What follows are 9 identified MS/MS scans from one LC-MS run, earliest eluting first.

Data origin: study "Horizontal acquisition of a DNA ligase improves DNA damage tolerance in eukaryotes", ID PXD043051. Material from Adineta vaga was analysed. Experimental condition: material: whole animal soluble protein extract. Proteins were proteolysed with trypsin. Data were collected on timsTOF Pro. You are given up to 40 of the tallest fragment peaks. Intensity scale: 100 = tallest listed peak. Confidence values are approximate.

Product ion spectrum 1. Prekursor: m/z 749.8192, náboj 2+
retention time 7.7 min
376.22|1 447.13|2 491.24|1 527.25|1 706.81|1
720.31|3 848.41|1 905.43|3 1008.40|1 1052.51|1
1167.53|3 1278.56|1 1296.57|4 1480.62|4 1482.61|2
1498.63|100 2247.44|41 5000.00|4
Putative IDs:
#1 SDEDFGKNDDQTK, probable
Peak assignments: y3 at 376.22 | b4 at 447.13 | y4 at 491.24 | y6 at 720.31 | y7 at 848.41 | y8 at 905.43 | b9 at 1008.40 | y9 at 1052.51 | y10 at 1167.53 | y11-H2O at 1278.56 | y11 at 1296.57 | precursor at 1498.63

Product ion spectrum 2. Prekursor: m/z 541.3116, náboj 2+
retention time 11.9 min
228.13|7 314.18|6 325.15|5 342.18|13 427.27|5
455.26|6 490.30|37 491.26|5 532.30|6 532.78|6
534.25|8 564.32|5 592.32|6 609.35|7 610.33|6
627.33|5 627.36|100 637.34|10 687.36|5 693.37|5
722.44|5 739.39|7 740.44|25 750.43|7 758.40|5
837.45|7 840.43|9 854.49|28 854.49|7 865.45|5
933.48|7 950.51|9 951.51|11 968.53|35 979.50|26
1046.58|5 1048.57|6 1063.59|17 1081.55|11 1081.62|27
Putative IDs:
#1 LNNIHTITR, secure
Peak assignments: b2 at 228.13 | y5^2 at 314.18 | b3-NH3 at 325.15 | b3 at 342.18 | a4 at 427.27 | b4 at 455.26 | y4 at 490.30 | precursor-H2O^2 at 532.30 | a5 at 564.32 | b5 at 592.32 | y5-H2O at 609.35 | y5-NH3 at 610.33 | y5 at 627.36 | b6 at 693.37 | y6-H2O at 722.44 | y6 at 740.44 | y7-NH3 at 837.45 | y7 at 854.49 | y8-H2O at 950.51 | y8-NH3 at 951.51 | y8 at 968.53 | precursor at 1081.62

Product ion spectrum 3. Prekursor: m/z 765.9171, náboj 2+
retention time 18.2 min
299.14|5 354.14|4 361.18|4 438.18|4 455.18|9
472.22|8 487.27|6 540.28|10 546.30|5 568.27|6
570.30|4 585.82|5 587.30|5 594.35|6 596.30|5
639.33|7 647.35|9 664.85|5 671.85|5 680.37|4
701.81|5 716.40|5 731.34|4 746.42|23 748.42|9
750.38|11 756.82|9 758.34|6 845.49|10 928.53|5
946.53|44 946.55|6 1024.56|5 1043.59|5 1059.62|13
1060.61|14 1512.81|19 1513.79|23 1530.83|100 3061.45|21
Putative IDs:
#1 TAGNQITVVTQDKR, secure
Peak assignments: b5-NH3 at 455.18 | b5 at 472.22 | y4 at 546.30 | b6-NH3 at 568.27 | y10-NH3^2 at 585.82 | y10^2 at 594.35 | y5 at 647.35 | y6 at 746.42 | y7 at 845.49 | y8-H2O at 928.53 | y8 at 946.53 | y9 at 1059.62 | precursor at 1530.83

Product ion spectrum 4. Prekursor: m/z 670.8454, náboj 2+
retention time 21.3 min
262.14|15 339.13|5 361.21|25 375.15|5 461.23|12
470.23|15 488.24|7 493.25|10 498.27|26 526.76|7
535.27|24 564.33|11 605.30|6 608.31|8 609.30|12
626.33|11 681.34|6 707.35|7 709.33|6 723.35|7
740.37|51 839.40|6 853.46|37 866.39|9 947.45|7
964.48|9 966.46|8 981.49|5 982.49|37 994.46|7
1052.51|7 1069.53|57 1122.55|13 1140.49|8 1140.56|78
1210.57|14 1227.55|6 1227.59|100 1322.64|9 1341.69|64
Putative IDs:
#1 ISASELNQHVDK, secure
Peak assignments: y2 at 262.14 | y3 at 361.21 | internal SASE at 375.15 | b5-H2O at 470.23 | b5 at 488.24 | internal LNQH at 493.25 | y4 at 498.27 | y9-NH3^2 at 526.76 | y9^2 at 535.27 | y11-H2O^2 at 605.30 | y5-H2O at 608.31 | y5-NH3 at 609.30 | y5 at 626.33 | y6-NH3 at 723.35 | y6 at 740.37 | y7 at 853.46 | y8-H2O at 964.48 | y8 at 982.49 | y9-NH3 at 1052.51 | y9 at 1069.53 | y10-H2O at 1122.55 | y10 at 1140.56 | y11-NH3 at 1210.57 | y11 at 1227.59

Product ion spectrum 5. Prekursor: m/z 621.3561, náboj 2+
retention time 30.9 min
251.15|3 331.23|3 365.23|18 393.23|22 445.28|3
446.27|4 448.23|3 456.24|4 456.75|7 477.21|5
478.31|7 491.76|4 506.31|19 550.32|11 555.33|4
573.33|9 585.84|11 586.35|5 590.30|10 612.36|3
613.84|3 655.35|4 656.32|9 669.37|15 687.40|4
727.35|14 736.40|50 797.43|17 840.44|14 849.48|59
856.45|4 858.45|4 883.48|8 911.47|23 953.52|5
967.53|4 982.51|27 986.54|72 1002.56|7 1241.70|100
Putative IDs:
#1 AALHLYQNALK, secure
Peak assignments: internal LH at 251.15 | y3 at 331.23 | a4 at 365.23 | b4 at 393.23 | y4 at 445.28 | b8^2 at 456.24 | internal YQNA at 477.21 | a5 at 478.31 | b9^2 at 491.76 | b5 at 506.31 | y9^2 at 550.32 | y5 at 573.33 | y10^2 at 585.84 | precursor-H2O^2 at 612.36 | b6 at 669.37 | y6 at 736.40 | b7 at 797.43 | y7 at 849.48 | a8 at 883.48 | b8 at 911.47 | b9 at 982.51 | y8 at 986.54 | precursor at 1241.70

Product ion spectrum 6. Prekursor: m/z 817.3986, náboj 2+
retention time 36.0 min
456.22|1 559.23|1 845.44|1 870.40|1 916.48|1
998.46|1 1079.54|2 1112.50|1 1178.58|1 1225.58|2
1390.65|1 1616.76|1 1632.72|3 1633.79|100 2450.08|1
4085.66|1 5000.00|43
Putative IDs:
#1 SRPDGEVEQNLFDK, probable
Peak assignments: b4 at 456.22 | b8 at 870.40 | b9 at 998.46 | b10 at 1112.50 | y10 at 1178.58 | b11 at 1225.58 | y12 at 1390.65 | precursor at 1633.79

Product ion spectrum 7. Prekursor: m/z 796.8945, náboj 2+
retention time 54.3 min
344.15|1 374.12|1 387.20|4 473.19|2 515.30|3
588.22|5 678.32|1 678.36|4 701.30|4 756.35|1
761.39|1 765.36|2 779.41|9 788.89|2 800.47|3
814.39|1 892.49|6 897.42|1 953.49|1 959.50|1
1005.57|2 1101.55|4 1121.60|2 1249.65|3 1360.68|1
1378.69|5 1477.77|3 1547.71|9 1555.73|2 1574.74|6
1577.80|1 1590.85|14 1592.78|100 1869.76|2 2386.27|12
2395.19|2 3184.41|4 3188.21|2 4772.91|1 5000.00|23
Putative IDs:
#1 DVEEDILTYKPDR, secure
Peak assignments: b3 at 344.15 | internal EED at 374.12 | y3 at 387.20 | b4 at 473.19 | y4 at 515.30 | b5 at 588.22 | y5 at 678.36 | b6 at 701.30 | y6-H2O at 761.39 | y6 at 779.41 | b7 at 814.39 | y7 at 892.49 | b8-H2O at 897.42 | y8 at 1005.57 | y10 at 1249.65 | y11-H2O at 1360.68 | y11 at 1378.69 | y12 at 1477.77 | precursor at 1592.78

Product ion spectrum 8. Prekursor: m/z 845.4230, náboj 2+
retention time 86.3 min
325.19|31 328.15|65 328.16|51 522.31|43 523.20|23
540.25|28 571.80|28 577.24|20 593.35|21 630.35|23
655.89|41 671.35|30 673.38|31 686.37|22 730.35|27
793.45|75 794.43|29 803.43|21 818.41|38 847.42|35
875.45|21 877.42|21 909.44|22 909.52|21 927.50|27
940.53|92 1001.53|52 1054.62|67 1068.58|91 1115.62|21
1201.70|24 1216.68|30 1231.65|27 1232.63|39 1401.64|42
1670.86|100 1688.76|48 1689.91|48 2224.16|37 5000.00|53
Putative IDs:
#1 VNNMYQFSLSAFLR, probable
Peak assignments: b3 at 328.16 | internal NNMY at 523.20 | y5 at 593.35 | y12-NH3^2 at 730.35 | y7 at 793.45 | y8 at 940.53 | y9 at 1068.58 | y10 at 1231.65

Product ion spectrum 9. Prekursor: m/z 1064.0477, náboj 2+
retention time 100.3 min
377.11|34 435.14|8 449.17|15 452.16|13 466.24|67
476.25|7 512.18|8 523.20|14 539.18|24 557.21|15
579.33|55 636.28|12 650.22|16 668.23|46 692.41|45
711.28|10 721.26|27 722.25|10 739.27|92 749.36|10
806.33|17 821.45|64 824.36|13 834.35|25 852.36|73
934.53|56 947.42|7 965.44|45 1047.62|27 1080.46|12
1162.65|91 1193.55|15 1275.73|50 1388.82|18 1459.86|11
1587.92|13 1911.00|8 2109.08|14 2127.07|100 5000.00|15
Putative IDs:
#1 SEC[+57.0215]YQALIDILELLYQR, secure
Peak assignments: b3 at 377.11 | internal C[+57.0215]YQ at 452.16 | y3 at 466.24 | y4 at 579.33 | b5-H2O at 650.22 | b5 at 668.23 | y5 at 692.41 | a6 at 711.28 | b6-H2O at 721.26 | b6-NH3 at 722.25 | b6 at 739.27 | y6 at 821.45 | a7 at 824.36 | b7-H2O at 834.35 | b7 at 852.36 | y7 at 934.53 | b8-H2O at 947.42 | b8 at 965.44 | y8 at 1047.62 | b9 at 1080.46 | y9 at 1162.65 | b10 at 1193.55 | y10 at 1275.73 | y11 at 1388.82 | y12 at 1459.86 | y13 at 1587.92 | y15 at 1911.00 | precursor at 2127.07